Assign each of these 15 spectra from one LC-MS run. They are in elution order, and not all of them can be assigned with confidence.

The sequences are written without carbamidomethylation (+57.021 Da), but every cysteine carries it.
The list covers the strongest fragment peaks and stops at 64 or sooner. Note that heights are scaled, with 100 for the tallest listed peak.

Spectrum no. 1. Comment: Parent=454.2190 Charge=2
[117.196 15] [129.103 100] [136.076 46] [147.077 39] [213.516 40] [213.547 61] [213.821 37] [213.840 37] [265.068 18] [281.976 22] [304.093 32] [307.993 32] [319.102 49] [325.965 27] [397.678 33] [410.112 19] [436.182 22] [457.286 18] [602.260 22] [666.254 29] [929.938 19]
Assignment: KGQGTECK
Estimated probability: 35%
Observed mass: 906.423 Da
Interpreted peaks:
y_1-H2O 129.103
y_3 436.182

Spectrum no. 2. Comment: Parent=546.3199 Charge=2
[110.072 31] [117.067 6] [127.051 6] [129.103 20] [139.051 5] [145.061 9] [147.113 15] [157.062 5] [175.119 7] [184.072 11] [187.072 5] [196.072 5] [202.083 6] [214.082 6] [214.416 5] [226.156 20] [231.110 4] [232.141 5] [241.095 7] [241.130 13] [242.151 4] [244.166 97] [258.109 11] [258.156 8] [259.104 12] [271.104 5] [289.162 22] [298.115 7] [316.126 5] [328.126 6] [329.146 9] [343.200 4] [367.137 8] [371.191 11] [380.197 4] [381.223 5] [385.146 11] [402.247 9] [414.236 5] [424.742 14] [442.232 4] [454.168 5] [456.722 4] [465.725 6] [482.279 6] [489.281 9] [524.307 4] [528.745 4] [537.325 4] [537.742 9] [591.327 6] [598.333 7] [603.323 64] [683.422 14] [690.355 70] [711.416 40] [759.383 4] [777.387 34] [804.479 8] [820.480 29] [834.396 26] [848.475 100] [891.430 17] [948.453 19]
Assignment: TRPTAAIHPK
Estimated probability: 80%
Observed mass: 1090.625 Da
Interpreted peaks:
imm(H) 110.072
y_1-H2O 129.103
y_1 147.113
y_2-H2O 226.156
b_2-NH3 241.130
y_2 244.166
b_2 258.156
y_3 381.223
b_8 2+ 424.742
internal PTAAIH 591.327
b_6 598.333
a_7 683.422
b_7 711.416
a_8 820.480
b_8 848.475

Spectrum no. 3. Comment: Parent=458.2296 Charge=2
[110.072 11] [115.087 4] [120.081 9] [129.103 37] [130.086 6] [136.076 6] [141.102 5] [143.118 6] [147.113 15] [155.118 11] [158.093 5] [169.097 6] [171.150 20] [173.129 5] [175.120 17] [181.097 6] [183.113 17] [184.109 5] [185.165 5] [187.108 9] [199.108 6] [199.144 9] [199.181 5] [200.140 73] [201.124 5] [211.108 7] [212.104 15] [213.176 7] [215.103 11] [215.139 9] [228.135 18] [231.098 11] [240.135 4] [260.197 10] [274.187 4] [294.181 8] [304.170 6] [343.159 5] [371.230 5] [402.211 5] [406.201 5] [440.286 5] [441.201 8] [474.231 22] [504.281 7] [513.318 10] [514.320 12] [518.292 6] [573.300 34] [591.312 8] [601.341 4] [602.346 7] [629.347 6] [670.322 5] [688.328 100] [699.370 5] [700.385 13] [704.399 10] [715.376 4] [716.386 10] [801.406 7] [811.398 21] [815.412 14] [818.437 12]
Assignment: NPQNSDIK
Estimated probability: 30%
Observed mass: 914.445 Da
Interpreted peaks:
y_1-H2O 129.103
y_1-NH3 130.086
y_1 147.113
a_2 184.109
b_2 212.104
y_2 260.197
y_7 801.406

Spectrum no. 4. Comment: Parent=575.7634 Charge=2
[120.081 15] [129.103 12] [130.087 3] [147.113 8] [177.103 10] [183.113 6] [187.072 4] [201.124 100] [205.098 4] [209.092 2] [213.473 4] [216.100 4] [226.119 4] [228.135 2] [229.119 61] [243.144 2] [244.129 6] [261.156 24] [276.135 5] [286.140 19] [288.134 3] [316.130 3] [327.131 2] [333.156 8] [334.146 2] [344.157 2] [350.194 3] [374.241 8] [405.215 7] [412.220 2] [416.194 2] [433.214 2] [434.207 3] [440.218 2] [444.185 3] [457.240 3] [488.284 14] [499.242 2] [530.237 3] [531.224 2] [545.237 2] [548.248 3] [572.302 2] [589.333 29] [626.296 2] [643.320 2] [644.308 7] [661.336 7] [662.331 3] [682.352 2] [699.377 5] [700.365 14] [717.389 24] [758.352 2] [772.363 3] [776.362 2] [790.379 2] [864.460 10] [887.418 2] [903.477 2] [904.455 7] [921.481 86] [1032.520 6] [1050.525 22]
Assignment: no reliable match
Observed mass: 1149.512 Da
Some peaks fit a peptide that may have been co-isolated: VEGFQTNINK (2+, m/z 575.30): y_1 147.113, b_2 229.119, y_2 261.156, b_3 286.140, y_3 374.241, y_4 488.284, y_5 589.333, y_6 717.389, b_7 776.362, y_7 864.460, y_8 921.481, y_9 1050.525

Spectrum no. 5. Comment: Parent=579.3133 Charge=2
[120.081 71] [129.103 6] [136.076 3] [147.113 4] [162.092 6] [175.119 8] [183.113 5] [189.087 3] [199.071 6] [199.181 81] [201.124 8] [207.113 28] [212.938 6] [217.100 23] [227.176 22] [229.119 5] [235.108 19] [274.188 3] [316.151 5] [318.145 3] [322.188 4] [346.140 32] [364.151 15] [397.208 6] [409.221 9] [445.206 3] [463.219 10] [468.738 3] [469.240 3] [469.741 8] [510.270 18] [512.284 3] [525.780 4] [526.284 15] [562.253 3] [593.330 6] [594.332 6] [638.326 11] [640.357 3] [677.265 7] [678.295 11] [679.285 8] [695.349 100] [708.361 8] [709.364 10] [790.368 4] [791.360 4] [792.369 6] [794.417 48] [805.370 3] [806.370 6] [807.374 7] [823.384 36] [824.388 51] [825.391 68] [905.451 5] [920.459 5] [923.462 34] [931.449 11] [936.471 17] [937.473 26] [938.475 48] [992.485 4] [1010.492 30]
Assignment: none found
Observed mass: 1156.612 Da
Some peaks fit a peptide that may have been co-isolated: FSEVGQTSFR (2+, m/z 579.28): y_1 175.119, b_2 235.108, y_2 322.188, b_3 364.151, y_3 409.221, b_4 463.219, y_4 510.270, y_5 638.326, y_6 695.349, y_7 794.417, y_8 923.462, y_9 1010.492

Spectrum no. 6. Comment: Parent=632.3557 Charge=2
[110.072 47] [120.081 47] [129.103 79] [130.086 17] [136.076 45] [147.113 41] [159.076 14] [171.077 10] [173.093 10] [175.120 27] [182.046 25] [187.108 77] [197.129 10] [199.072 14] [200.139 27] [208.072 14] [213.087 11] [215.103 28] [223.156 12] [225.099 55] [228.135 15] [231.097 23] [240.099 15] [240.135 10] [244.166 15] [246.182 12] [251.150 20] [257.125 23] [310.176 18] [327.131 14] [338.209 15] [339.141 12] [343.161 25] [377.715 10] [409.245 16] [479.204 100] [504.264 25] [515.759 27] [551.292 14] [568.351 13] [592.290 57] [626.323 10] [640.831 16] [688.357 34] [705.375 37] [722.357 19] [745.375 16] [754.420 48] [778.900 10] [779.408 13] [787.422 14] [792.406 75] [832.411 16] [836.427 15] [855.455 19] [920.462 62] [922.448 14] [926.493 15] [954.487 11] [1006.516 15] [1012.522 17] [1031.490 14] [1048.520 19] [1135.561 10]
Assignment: [-17.0265]-QLLATPERPQK
Estimated probability: 40%
Observed mass: 1262.697 Da
Interpreted peaks:
y_1-H2O 129.103
y_1-NH3 130.086
y_1 147.113
a_2 197.129
b_3 338.209
y_6 2+ 377.715
b_4 409.245
y_6 754.420
y_7 855.455
y_8 926.493

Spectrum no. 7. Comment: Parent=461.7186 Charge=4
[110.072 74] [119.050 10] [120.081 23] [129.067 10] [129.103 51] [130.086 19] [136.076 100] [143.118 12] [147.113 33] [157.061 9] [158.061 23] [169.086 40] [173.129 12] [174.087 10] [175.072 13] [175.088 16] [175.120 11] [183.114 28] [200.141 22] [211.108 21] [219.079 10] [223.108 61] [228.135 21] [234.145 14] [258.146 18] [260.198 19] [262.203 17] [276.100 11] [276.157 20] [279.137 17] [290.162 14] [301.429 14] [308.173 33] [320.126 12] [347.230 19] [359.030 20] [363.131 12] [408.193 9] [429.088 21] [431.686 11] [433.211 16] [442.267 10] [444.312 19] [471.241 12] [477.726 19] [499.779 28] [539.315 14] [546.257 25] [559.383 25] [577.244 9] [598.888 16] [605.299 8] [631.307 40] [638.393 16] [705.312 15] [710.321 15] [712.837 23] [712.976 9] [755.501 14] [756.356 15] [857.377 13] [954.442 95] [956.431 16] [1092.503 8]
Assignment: unidentified
Observed mass: 1842.845 Da

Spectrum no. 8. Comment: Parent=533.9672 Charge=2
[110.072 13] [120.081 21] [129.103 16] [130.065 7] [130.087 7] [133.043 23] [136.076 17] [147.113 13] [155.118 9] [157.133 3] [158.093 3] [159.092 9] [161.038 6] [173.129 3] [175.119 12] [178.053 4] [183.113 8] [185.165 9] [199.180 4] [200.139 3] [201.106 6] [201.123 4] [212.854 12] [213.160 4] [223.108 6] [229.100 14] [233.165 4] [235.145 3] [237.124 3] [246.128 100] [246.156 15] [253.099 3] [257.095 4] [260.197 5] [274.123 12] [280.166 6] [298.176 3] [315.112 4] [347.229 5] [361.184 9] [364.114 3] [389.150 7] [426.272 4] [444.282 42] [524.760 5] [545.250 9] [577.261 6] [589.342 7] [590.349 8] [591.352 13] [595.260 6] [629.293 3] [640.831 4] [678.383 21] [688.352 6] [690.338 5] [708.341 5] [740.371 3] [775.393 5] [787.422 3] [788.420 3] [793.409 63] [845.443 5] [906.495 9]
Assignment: unassigned
Observed mass: 1065.920 Da

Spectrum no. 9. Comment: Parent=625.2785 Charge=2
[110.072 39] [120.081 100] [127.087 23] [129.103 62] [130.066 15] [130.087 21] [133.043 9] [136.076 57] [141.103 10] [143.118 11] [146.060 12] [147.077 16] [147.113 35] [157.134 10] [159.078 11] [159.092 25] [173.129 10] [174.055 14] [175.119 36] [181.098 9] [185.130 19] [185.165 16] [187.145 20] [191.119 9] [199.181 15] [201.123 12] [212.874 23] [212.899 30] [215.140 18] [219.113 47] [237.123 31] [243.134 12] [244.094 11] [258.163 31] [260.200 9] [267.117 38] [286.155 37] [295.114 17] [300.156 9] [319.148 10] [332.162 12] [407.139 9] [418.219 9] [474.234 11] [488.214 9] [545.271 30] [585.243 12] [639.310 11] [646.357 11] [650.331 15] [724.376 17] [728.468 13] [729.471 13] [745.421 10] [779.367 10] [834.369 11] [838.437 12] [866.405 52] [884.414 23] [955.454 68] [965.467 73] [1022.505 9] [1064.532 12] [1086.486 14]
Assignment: YMACCLLYR
Estimated probability: 80%
Observed mass: 1248.542 Da
Interpreted peaks:
imm(C(cam)) 133.043
imm(Y) 136.076
y_1 175.119
a_2 267.117
b_2 295.114
y_5 724.376
y_6 884.414
y_7 955.454
y_8 1086.486

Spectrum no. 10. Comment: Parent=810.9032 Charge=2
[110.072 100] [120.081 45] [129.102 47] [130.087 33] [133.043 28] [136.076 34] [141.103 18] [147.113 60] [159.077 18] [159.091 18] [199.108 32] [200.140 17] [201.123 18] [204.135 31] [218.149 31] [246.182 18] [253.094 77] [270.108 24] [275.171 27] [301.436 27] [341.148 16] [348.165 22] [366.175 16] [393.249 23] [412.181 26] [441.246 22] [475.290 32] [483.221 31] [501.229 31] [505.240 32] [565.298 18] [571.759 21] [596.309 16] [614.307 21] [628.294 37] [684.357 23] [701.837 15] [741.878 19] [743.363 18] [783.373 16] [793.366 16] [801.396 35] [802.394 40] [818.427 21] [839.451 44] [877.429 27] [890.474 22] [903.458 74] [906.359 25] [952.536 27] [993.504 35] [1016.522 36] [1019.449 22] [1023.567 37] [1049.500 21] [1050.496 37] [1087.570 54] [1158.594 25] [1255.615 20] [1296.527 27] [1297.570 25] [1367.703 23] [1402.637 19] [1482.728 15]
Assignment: no confident match
Observed mass: 1619.792 Da
Some peaks fit a peptide that may have been co-isolated: ATNSEKDCILSCCAEDVSAGLK (3+, m/z 810.03): y_1 147.113, y_5 475.290, y_8 818.427, b_8 906.359, b_9 1019.449, y_10 1049.500

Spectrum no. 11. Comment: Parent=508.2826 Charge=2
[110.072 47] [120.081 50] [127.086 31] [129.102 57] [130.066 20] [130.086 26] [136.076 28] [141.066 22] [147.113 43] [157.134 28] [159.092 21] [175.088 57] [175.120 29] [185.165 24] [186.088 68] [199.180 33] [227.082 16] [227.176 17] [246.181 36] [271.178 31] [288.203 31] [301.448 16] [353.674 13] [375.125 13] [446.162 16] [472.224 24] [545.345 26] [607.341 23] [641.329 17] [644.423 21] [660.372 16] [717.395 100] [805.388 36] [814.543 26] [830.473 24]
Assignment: GGALGDLWVK
Estimated probability: 98%
Mods: none
Chemical formula: C47H74N12O13
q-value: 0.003
Protein's organism: Danio rerio
Observed mass: 1014.551 Da
Interpreted peaks:
y_1-H2O 129.102
y_1-NH3 130.086
y_1 147.113
imm(W) 159.092
b_3 186.088
y_2 246.181
y_4 545.345
y_5 660.372
y_6 717.395
y_7 830.473

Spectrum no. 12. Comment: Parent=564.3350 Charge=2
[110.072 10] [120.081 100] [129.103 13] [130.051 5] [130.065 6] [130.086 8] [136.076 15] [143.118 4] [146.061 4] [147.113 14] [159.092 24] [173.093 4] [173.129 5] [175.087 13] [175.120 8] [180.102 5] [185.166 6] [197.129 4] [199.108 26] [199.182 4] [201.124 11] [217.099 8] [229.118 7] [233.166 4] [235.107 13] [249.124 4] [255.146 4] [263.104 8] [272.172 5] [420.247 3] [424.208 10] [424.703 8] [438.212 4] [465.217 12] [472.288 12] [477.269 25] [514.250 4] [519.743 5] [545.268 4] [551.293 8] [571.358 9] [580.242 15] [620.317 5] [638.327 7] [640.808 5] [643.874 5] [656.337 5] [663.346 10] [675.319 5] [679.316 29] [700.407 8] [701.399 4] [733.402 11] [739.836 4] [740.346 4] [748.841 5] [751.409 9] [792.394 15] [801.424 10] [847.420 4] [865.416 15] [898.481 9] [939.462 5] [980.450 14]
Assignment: no reliable match
Observed mass: 1126.655 Da

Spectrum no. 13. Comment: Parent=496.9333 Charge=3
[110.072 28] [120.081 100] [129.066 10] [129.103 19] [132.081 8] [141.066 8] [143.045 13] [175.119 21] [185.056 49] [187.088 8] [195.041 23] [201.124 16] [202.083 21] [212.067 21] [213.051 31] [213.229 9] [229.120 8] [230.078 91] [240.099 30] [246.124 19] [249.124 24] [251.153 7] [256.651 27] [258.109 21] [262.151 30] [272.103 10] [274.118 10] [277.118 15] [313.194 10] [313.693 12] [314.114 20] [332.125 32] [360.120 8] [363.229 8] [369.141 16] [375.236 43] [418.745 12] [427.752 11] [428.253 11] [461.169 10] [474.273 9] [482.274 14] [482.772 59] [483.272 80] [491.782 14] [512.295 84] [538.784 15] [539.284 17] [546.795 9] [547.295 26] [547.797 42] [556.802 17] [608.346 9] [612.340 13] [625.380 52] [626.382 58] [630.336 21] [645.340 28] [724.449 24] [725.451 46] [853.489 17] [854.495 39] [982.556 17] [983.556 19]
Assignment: unidentified
Observed mass: 1487.778 Da

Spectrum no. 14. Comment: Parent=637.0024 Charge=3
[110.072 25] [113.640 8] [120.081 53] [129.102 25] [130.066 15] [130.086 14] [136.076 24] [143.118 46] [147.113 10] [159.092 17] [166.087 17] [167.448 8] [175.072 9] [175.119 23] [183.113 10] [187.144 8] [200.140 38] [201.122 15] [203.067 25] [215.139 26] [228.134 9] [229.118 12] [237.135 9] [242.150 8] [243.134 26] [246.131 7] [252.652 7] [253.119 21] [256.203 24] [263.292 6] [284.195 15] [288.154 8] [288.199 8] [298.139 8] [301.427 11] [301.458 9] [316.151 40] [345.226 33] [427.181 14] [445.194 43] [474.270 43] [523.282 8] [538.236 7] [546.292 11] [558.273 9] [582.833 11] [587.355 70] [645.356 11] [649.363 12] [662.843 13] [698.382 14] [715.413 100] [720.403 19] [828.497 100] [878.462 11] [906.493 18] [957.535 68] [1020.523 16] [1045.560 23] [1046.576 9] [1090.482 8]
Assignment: no peptide assigned
Observed mass: 1907.985 Da
Some peaks fit a peptide that may have been co-isolated: SDLELQIEGLR (2+, m/z 636.84): y_1 175.119, b_2 203.067, b_3 316.151, y_3 345.226, b_4 445.194, y_4 474.270, b_5 558.273, y_5 587.355, y_6 715.413, y_7 828.497, y_8 957.535

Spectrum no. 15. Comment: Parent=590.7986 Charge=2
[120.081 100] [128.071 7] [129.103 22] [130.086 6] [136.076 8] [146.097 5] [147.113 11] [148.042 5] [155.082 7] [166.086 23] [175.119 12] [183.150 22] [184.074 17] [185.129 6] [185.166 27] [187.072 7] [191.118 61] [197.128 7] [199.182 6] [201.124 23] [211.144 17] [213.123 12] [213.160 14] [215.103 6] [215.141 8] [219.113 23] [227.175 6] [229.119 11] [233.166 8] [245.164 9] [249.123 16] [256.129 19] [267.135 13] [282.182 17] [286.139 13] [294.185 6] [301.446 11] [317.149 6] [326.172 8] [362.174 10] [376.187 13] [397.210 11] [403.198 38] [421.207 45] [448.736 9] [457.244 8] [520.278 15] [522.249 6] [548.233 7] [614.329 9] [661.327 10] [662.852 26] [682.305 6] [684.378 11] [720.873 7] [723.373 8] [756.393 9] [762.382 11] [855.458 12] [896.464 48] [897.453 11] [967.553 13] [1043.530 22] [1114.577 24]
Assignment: no confident match
Observed mass: 1179.583 Da

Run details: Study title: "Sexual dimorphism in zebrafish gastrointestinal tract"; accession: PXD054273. Source organism: Danio rerio. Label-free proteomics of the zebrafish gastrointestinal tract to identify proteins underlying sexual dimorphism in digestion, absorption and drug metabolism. The sample: material: gastrointestinal tract. Protease for the digest: trypsin. Precursors were fragmented using HCD; instrument: Q Exactive HF.